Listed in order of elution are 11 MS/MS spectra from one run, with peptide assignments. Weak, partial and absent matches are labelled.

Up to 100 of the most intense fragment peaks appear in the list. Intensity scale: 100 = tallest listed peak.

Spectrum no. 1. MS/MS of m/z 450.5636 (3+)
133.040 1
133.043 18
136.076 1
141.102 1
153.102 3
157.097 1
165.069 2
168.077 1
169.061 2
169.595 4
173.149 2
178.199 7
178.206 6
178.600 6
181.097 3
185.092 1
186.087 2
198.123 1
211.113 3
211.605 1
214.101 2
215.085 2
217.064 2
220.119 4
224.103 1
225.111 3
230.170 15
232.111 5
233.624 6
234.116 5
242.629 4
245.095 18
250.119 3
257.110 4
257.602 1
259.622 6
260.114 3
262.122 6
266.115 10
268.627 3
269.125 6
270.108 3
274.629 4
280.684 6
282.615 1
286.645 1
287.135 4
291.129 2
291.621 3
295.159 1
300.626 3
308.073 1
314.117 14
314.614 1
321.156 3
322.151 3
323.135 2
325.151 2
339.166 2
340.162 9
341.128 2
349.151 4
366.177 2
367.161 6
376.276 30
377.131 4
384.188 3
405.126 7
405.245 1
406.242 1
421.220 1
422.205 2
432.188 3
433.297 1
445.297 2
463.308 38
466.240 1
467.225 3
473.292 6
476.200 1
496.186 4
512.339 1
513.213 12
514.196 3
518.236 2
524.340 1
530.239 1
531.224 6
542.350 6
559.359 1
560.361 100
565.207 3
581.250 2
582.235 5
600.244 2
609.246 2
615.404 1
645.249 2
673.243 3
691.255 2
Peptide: QGTPM(ox)C(cam)VPSK(tmt)
Estimated confidence: 0.99
Mods: oxidation on M5, carbamidomethylation on C6 and a TMT 6/10/11-plex tag on K10
Source protein: Eukaryotic translation initiation factor 5B (Eif5b, Q05D44)
Taxon: Mus musculus
Matched peaks: y1 376.276, y2 463.308, y3 560.361, y3++ 280.684, b2 186.087, b3 287.135, b4 384.188, b5 531.224, b6 691.255, y2-H2O 445.297, y3-H2O 542.350, b2-H2O 168.077, b2-NH3 169.061, b3-H2O 269.125, b3-NH3 270.108, b4-H2O 366.177, b4-NH3 367.161, b5-CH4SO 467.225, b5-H2O 513.213, b5-NH3 514.196, b6-H2O 673.243, internal PS-CO 157.097, internal PS 185.092, internal PM(ox) 245.095, internal M(ox)C(cam) 308.073, internal PM(ox)C(cam) 405.126, Imm-C(cam) 133.043, intact tag 230.170

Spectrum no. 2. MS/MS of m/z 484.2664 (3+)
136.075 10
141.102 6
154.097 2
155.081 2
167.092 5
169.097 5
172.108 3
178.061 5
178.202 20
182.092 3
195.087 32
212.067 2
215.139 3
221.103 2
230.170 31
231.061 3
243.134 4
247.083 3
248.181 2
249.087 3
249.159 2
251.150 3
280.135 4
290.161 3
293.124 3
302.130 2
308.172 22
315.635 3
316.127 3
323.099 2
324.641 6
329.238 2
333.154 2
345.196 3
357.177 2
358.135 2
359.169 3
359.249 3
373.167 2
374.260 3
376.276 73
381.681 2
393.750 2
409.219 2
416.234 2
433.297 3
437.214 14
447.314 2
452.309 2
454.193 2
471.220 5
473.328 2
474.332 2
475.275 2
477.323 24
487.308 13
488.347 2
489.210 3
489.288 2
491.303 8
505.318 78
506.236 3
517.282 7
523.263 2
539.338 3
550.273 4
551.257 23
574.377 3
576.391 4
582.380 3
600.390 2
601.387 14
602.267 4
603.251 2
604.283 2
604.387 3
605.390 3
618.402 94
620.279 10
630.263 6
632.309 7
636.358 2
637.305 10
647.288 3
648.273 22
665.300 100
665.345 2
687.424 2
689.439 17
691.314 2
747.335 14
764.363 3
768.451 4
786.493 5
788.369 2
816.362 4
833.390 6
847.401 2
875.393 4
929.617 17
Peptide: GHLENNPALEK(tmt)
Estimated confidence: 0.99
Mods: a TMT 6/10/11-plex tag on K11
Source protein: Large ribosomal subunit protein uL10 (Rplp0, P14869)
Taxon: Mus musculus
Matched peaks: y1 376.276, y2 505.318, y3 618.402, y4 689.439, y5 786.493, y5++ 393.750, b2 195.087, b3 308.172, b4 437.214, b5 551.257, b6 665.300, b6++ 333.154, b7++ 381.681, b8 833.390, y1-NH3 359.249, y2-H2O 487.308, y3-H2O 600.390, b3-H2O 290.161, b6-H2O 647.288, b6-NH3 648.273, b6-NH3++ 324.641, b7-NH3++ 373.167, b8-NH3 816.362, a2 167.092, a4 409.219, a5 523.263, a6 637.305, internal PA-CO 141.102, internal PA 169.097, internal LE-CO 215.139, internal LE 243.134, internal HL 251.150, internal LEN 357.177, internal ENN 358.135, internal LENN 471.220, intact tag 230.170

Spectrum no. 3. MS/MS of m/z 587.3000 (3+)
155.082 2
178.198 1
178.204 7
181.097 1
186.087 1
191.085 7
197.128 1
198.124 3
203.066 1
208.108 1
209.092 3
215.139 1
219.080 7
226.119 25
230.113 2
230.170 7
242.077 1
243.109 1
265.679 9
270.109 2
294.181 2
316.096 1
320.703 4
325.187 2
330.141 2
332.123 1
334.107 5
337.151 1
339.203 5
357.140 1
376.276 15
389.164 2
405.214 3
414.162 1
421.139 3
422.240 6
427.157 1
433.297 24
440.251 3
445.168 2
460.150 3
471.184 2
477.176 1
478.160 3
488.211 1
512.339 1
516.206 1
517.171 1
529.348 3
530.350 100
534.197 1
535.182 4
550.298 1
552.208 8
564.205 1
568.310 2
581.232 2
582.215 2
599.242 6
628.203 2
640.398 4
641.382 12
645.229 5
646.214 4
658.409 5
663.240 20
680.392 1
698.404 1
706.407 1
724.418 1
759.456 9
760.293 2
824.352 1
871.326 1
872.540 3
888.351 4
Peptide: M(ox)ADSGGQPQLTQPGK(tmt)
Estimated confidence: 0.99
Mods: oxidation on M1 and a TMT 6/10/11-plex tag on K15
Source protein: Protein NDRG2 (Ndrg2, Q9QYG0)
Taxon: Mus musculus
Matched peaks: y1 376.276, y2 433.297, y3 530.350, y3++ 265.679, y4 658.409, y5 759.456, y6 872.540, b2 219.080, b3 334.107, b4 421.139, b5 478.160, b6 535.182, b7 663.240, b8 760.293, b9 888.351, y3-H2O 512.339, y4-H2O 640.398, y4-NH3 641.382, b2-CH4SO 155.082, b3-CH4SO 270.109, b3-H2O 316.096, b4-CH4SO 357.140, b5-CH4SO 414.162, b5-H2O 460.150, b6-CH4SO 471.184, b6-H2O 517.171, b7-CH4SO 599.242, b7-H2O 645.229, b7-NH3 646.214, b9-CH4SO 824.352, b9-NH3 871.326, a2 191.085, internal GQ 186.087, internal LT-H2O 197.128, internal QP-CO 198.124, internal DS 203.066, internal LT 215.139, internal QP 226.119, internal TQ 230.113, internal GGQ 243.109, internal SGGQ 330.141, internal PQL 339.203, internal PQLT 440.251, internal PQLTQ 568.310, intact tag 230.170

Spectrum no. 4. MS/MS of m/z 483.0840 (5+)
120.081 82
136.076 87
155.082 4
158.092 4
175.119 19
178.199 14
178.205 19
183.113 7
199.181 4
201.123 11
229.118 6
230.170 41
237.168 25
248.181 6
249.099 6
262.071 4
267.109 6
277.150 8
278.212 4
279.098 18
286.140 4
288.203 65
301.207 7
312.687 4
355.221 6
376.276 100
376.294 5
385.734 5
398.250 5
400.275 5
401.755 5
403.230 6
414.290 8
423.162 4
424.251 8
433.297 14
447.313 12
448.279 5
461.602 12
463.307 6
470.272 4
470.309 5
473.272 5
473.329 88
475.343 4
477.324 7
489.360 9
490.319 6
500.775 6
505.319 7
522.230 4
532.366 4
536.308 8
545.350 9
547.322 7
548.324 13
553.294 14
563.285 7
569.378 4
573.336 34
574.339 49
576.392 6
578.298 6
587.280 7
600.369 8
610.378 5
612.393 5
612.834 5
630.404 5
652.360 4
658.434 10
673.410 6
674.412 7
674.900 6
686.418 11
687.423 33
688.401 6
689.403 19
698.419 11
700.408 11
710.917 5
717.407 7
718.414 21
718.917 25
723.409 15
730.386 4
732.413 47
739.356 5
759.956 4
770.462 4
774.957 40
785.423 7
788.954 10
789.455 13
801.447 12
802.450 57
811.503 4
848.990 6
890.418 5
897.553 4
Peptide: (tmt)-GHEVTVLRPSASIFVDPK(tmt) at M+1
Estimated confidence: 0.99
Mods: a TMT 6/10/11-plex tag on the N-terminus and a TMT 6/10/11-plex tag on K18
Source protein: UDP-glucuronosyltransferase (Ugt2b35, Q8BJL9)
Taxon: Mus musculus
Matched peaks: y1 376.276, y2 473.329, y2++ 237.168, y4 687.423, b2 424.251, b3 553.294, b3++ 277.150, b4 652.360, b12++ 732.413, b13++ 788.954, internal TVLR 470.309, Imm-F 120.081, intact tag 230.170, b13++ 13C 789.455

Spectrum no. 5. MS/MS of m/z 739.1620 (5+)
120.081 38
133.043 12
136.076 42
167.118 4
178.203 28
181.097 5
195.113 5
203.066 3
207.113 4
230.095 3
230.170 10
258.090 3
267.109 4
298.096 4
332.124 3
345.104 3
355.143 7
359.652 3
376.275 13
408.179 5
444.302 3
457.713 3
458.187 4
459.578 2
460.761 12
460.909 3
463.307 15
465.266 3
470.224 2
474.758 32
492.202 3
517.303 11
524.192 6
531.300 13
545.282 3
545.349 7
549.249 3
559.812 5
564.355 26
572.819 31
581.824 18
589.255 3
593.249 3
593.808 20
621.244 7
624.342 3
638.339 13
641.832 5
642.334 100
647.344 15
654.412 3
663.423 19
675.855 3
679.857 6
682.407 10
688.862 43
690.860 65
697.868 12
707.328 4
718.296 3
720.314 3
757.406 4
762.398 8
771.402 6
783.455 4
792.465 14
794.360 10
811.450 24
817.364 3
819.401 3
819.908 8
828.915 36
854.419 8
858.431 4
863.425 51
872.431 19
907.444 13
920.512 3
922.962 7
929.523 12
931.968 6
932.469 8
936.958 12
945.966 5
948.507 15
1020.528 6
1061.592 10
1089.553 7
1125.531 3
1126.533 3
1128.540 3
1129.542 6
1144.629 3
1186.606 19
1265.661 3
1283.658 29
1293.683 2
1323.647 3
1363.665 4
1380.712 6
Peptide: (tmt)-TLTHEHLTMTFDSFYC(cam)PPPPC(cam)HEVTSK(tmt) at M+1
Estimated confidence: 0.99
Mods: a TMT 6/10/11-plex tag on the N-terminus, carbamidomethylation on C16, carbamidomethylation on C21 and a TMT 6/10/11-plex tag on K27
Source protein: N-acetyltaurine hydrolase (Pter, Q60866)
Taxon: Mus musculus
Matched peaks: y1 376.275, y2 463.307, y3 564.355, y4 663.423, y5 792.465, y6 929.523, y6++ 465.266, y7 1089.553, y7++ 545.282, y8 1186.606, y8++ 593.808, y9 1283.658, y9++ 642.334, y10 1380.712, y10++ 690.860, y10+++ 460.909, y12++ 819.401, b2 444.302, b3 545.349, b4 682.407, b5 811.450, b6 948.507, b6++ 474.758, b7 1061.592, b7++ 531.300, b8++ 581.824, b9 1293.683, b9++ 647.344, b10++ 697.868, b11++ 771.402, b12++ 828.915, b13++ 872.431, b14++ 945.966, b8-H2O 1144.629, b8-H2O++ 572.819, b9-H2O++ 638.339, b10-H2O++ 688.862, b11-H2O++ 762.398, b12-H2O++ 819.908, b13-H2O++ 863.425, b14-H2O++ 936.958, a4 654.412, a5 783.455, a6 920.512, internal PP-CO 167.118, internal PP 195.113, internal DS 203.066, internal C(cam)P-CO 230.095, internal C(cam)P 258.090, internal HE 267.109, internal C(cam)H 298.096, internal C(cam)PP 355.143, internal PPC(cam)H 492.202, internal PC(cam)HE 524.192, internal PPPPC(cam) 549.249, internal PPPC(cam)H 589.255, internal PPC(cam)HE 621.244, internal PPPC(cam)HE 718.296, internal PPC(cam)HEV 720.314, Imm-F 120.081, Imm-C(cam) 133.043, Imm-Y 136.076, intact tag 230.170

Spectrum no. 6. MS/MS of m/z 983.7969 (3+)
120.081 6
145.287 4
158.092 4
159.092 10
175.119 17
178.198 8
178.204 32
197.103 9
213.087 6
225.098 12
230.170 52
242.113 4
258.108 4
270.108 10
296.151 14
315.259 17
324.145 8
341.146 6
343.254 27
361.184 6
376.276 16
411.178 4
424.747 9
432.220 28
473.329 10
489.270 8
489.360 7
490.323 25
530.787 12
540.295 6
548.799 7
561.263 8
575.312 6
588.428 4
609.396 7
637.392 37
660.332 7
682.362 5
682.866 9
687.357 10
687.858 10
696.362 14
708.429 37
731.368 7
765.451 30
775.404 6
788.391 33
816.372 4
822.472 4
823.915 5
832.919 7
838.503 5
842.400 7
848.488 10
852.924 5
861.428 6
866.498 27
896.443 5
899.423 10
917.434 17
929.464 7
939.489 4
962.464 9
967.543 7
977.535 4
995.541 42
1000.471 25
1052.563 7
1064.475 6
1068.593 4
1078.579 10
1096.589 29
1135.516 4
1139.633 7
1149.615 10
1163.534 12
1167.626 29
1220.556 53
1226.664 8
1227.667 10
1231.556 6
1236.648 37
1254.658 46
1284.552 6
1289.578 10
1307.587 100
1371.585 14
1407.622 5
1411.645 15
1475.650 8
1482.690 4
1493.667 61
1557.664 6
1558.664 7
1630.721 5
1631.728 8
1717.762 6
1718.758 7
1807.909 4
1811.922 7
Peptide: (tmt)-IFFAGTETASHWSGYM(ox)EGAVEAGER at M+1
Estimated confidence: 0.99
Mods: a TMT 6/10/11-plex tag on the N-terminus and oxidation on M16
Source protein: Amine oxidase [flavin-containing] B (Maob, Q8BW75)
Taxon: Mus musculus
Matched peaks: y1 175.119, y3 361.184, y4 432.220, y5 561.263, y6 660.332, y7 731.368, y8 788.391, y9 917.434, y10 1064.475, y12 1284.552, y13 1371.585, y14 1557.664, b1 343.254, b2 490.323, b3 637.392, b4 708.429, b5 765.451, b6 866.498, b7 995.541, b8 1096.589, b9 1167.626, b10 1254.658, b11++ 696.362, b13++ 832.919, b14++ 861.428, y1-NH3 158.092, y9-H2O 899.423, y10-CH4SO 1000.471, y11-CH4SO 1163.534, y12-CH4SO 1220.556, y13-CH4SO 1307.587, y14-CH4SO 1493.667, y15-CH4SO 1630.721, y16-CH4SO 1717.762, b6-H2O 848.488, b7-H2O 977.535, b8-H2O 1078.579, b9-H2O 1149.615, b10-H2O 1236.648, b11-H2O++ 687.357, b13-H2O++ 823.915, a1 315.259, a3 609.396, a6 838.503, a7 967.543, a8 1068.593, a9 1139.633, a10 1226.664, internal SH-CO 197.103, internal SH 225.098, internal EGA 258.108, internal HW-CO 296.151, internal HW 324.145, internal SHW 411.178, Imm-F 120.081, Imm-W 159.092, intact tag 230.170, b11-H2O++ 13C 687.858, a10 13C 1227.667, y14 13C 1558.664, y15-CH4SO 13C 1631.728, y16-CH4SO 13C 1718.758

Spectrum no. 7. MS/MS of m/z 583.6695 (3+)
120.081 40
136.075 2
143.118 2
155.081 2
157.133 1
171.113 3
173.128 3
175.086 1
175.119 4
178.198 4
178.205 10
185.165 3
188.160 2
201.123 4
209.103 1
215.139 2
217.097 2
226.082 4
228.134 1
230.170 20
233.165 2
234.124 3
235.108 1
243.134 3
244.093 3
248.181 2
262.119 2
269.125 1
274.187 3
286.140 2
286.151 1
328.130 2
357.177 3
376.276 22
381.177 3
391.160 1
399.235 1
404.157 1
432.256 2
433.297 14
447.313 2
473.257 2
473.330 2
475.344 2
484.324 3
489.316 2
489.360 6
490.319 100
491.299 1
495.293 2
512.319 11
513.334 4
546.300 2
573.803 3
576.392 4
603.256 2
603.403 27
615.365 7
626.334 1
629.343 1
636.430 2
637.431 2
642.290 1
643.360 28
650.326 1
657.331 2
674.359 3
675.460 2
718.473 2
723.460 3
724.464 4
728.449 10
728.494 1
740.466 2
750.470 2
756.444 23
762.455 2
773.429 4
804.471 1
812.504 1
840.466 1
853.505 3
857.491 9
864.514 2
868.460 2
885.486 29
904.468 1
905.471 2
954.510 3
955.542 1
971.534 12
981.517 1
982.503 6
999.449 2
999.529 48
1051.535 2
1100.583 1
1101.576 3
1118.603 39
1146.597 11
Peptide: RELLMLENFIGGK(tmt)
Estimated confidence: 0.99
Mods: a TMT 6/10/11-plex tag on K13
Source protein: 2-aminomuconic semialdehyde dehydrogenase (Aldh8a1, Q8BH00)
Taxon: Mus musculus
Matched peaks: y1 376.276, y2 433.297, y3 490.319, y4 603.403, y5 750.470, y6 864.514, b2 286.151, b3 399.235, b4 512.319, b5 643.360, b6 756.444, b7 885.486, b8 999.529, b9 1146.597, b9++ 573.803, b2-NH3 269.125, b4-NH3 495.293, b5-NH3 626.334, b7-NH3 868.460, b8-H2O 981.517, b8-NH3 982.503, a4 484.324, a5 615.365, a6 728.449, a7 857.491, a8 971.534, a9 1118.603, internal IG-CO 143.118, internal IG 171.113, internal EL-CO 215.139, internal EN-H2O 226.082, internal IGG 228.134, internal NF-CO 234.124, internal EL 243.134, internal EN 244.093, internal NF 262.119, internal LEN 357.177, internal ENF 391.160, Imm-F 120.081, intact tag 230.170

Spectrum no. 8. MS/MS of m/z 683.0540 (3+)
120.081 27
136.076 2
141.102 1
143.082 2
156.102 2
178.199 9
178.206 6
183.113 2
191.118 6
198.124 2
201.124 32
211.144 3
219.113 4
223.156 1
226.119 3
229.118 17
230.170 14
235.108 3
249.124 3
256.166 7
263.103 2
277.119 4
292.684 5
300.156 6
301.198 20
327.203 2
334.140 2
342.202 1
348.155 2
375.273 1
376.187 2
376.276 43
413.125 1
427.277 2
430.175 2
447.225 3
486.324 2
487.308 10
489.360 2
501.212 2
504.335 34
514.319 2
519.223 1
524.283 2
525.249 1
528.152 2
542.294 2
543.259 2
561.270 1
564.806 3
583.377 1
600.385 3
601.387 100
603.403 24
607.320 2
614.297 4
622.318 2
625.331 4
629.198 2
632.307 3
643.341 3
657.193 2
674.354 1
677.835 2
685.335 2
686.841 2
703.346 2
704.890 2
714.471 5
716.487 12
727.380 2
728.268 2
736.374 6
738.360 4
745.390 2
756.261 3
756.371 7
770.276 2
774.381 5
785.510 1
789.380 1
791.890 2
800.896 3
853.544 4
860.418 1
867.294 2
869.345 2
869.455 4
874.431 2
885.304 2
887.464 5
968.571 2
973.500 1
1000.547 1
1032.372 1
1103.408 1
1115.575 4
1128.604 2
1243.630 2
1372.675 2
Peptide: AALAGGTTMIIDFAIPQK(tmt)
Estimated confidence: 0.99
Mods: a TMT 6/10/11-plex tag on K18
Source protein: Dihydropyrimidinase (Dpys, Q9EQF5)
Taxon: Mus musculus
Matched peaks: y1 376.276, y2 504.335, y3 601.387, y3++ 301.198, y4 714.471, y5 785.510, b2 143.082, b3 256.166, b4 327.203, b7 542.294, b8 643.341, b9 774.381, b10 887.464, b11 1000.547, b12 1115.575, y2-H2O 486.324, y2-NH3 487.308, y3-H2O 583.377, y3-NH3++ 292.684, b7-H2O 524.283, b8-H2O 625.331, b9-H2O 756.371, b10-H2O 869.455, internal FA-CO 191.118, internal PQ-CO 198.124, internal ID-CO 201.124, internal IP 211.144, internal FA 219.113, internal PQ 226.119, internal ID 229.118, internal DF-CO 235.108, internal DF 263.103, internal DFA 334.140, internal IID 342.202, internal IDF 376.187, internal TTMI 447.225, Imm-F 120.081, intact tag 230.170

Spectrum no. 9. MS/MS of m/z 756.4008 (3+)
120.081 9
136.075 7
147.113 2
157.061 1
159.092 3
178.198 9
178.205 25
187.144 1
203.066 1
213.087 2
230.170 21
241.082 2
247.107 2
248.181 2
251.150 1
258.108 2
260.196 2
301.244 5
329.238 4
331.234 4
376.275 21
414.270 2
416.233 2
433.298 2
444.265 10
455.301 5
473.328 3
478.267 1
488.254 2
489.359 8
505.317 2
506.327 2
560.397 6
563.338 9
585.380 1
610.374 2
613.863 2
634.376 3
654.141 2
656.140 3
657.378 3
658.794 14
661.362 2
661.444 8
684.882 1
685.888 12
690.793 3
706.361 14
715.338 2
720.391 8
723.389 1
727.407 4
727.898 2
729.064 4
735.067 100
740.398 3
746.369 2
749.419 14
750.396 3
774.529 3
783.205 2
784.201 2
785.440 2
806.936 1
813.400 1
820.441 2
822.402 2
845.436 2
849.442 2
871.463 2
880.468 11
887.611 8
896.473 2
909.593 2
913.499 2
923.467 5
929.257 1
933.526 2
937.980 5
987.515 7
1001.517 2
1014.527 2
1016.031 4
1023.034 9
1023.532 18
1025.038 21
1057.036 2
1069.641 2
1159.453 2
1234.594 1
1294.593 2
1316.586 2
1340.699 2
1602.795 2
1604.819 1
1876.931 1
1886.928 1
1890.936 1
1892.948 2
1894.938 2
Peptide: (tmt)-VDFDTM(ox)STTDLLTALK(tmt) and a sodium ion in place of a proton (+21.982 Da), position not fixed by the fragments
Estimated confidence: 0.90
Source protein: UDP-glucuronosyltransferase (Ugt2b1, Q8R084)
Taxon: Mus musculus
Matched peaks: y1 376.275, y2 489.359, y3 560.397, y4 661.444, y5 774.529, y6 887.611, y8++ 563.338, y9++ 613.863, y10++ 657.378, b1 329.238, b2 444.265, b4 706.361, b10-CH4SO 1316.586, a1 301.244, prec-CH4SO+++ 735.067, prec-H2O+++ 750.396, Imm-F 120.081, intact tag 230.170

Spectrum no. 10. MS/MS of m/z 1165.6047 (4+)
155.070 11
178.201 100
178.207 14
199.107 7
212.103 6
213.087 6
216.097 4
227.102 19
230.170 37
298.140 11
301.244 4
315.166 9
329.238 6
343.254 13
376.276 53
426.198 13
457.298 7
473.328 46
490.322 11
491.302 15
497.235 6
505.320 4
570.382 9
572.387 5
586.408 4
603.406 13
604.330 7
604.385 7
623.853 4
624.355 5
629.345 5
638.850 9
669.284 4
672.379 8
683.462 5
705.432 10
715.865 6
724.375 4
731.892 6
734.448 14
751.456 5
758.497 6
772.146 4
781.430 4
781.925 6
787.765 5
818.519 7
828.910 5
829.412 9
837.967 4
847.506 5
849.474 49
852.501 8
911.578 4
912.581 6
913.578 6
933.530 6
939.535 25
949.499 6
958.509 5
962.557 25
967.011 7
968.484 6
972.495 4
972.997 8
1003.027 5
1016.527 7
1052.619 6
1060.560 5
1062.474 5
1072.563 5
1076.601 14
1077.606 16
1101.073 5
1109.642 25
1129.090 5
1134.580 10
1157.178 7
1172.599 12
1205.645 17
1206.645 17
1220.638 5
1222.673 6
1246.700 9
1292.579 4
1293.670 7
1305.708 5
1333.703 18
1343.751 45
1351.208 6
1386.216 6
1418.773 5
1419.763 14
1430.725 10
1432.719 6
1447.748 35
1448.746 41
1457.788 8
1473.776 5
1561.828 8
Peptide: (tmt)-IFLMDLNEQNP(ox)EAQALEISGGLDQESLNPHGISTFIDK(tmt) at M+1
Estimated confidence: 0.99
Mods: a TMT 6/10/11-plex tag on the N-terminus, oxidation on P11 and a TMT 6/10/11-plex tag on K38
Source protein: Serum paraoxonase/lactonase 3 (Pon3, Q62087)
Taxon: Mus musculus
Matched peaks: y1 376.276, y2 491.302, y3 604.385, y4 751.456, y5 852.501, y6 939.535, y7 1052.619, y8 1109.642, y9 1246.700, y9++ 623.853, y10 1343.751, y10++ 672.379, y11 1457.788, y19++ 1129.090, y20++ 1172.599, y22++ 1293.670, b1 343.254, b2 490.322, b3 603.406, b4 734.448, b5 849.474, b6 962.557, b7 1076.601, b8 1205.645, b9 1333.703, b10 1447.748, y15-NH3++ 949.499, y21-NH3++ 1220.638, b10-NH3 1430.725, a9 1305.708, internal NP 212.103, internal SLN 315.166, intact tag 230.170, y9++ 13C 624.355, b7 13C 1077.606, b8 13C 1206.645, b10 13C 1448.746

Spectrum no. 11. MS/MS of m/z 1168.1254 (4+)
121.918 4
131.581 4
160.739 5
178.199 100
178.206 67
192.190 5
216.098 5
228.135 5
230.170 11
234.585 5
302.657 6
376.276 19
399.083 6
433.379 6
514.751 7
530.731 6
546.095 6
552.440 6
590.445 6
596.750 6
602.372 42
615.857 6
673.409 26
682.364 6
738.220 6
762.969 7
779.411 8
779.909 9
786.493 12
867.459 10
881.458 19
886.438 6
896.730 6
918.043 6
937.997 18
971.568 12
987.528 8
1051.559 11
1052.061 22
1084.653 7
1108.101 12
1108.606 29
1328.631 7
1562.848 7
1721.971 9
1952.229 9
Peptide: (tmt)-YVISLNEDASVHGFIVQLPLDSENSINTEAVINAIAPEK(tmt) at M+1
Estimated confidence: 0.75
Next best: (tmt)-YVISLNEDASVHGFIVQLPLDSEN(deam)SINTEAVINAIAPEK(tmt) (0.05); (tmt)-YVISLNEDASVHGFIVQLPLDSENSIN(deam)TEAVINAIAPEK(tmt) (0.05)
Source protein: C-1-tetrahydrofolate synthase, cytoplasmic (Mthfd1, Q922D8)
Taxon: Mus musculus
Matched peaks (best match): y1 376.276, y3 602.372, y4 673.409, y5 786.493, y7 971.568, y8 1084.653, b12++ 779.411, b14++ 881.458, b15++ 937.997, b16++ 987.528, b17++ 1051.559, b18++ 1108.101, intact tag 230.170, b12++ 13C 779.909, b17++ 13C 1052.061, b18++ 13C 1108.606

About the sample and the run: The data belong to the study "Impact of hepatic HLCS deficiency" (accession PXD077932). Source organism: Mus musculus. Sample details: run type: fraction series; material: liver; genotype: Hlcs floxed; time: 24 h fasted; tmt mix: eGFP-injected control and iCre-injected Hlcs liver knockout; fraction: 8. The sample was digested using trypsin. Mass spectrometer Orbitrap Fusion Lumos, fragmentation HCD.